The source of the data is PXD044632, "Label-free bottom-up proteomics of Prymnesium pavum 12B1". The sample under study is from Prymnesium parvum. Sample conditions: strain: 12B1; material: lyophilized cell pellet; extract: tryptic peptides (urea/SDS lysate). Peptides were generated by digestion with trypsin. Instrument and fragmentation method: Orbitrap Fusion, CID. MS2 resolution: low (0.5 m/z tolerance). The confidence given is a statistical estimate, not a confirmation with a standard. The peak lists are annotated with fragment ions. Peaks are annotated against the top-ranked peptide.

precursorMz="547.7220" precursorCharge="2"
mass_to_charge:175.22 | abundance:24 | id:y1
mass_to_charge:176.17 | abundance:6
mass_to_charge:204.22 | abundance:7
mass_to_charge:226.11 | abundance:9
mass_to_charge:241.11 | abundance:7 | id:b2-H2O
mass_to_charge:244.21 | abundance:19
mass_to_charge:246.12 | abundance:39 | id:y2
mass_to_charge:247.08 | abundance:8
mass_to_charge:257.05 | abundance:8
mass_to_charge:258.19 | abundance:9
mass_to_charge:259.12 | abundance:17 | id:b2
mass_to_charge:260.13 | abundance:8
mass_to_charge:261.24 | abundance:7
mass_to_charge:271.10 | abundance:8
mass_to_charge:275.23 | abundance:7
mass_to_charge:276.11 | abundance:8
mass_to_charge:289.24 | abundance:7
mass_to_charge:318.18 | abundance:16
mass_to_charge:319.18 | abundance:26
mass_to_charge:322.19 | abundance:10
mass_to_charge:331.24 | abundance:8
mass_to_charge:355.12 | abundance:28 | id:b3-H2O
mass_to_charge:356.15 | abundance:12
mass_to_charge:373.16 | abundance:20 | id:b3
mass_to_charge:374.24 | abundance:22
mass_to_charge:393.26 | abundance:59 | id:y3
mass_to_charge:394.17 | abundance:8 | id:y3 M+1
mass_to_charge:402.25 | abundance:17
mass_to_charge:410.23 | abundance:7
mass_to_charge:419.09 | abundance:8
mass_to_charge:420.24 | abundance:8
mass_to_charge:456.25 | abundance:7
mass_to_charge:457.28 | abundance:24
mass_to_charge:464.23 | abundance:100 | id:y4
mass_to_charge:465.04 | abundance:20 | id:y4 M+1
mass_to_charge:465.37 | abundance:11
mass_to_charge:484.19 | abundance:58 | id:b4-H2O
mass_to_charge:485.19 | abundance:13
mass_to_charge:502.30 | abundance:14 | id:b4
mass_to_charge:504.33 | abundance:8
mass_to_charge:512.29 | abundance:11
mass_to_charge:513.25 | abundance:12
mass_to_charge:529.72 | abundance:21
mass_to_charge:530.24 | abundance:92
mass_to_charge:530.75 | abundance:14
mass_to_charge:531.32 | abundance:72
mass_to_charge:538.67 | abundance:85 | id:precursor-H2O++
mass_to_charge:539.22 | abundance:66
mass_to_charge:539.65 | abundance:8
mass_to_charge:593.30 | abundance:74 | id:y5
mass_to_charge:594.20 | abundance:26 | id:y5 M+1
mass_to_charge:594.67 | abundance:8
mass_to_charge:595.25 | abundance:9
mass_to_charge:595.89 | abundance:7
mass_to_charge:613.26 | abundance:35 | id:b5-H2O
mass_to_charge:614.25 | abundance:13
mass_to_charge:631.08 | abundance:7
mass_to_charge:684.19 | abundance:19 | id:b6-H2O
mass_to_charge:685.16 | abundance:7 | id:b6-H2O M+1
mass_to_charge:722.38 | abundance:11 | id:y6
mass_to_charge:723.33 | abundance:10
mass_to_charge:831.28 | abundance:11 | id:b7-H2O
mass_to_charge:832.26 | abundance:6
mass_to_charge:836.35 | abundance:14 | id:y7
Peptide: EENEEAM[Oxidation]AR, confident
Monoisotopic mass: 1093.4346 Da
Backbone bonds with an ion: 7 of 8
Source protein: PS II complex 12 kDa extrinsic protein (AB1Y20_004426, A0AB34IW75)
Protein positions: 75-83
Precursor neutral mass: 1093.429 Da
Residues whose order the peaks leave open: none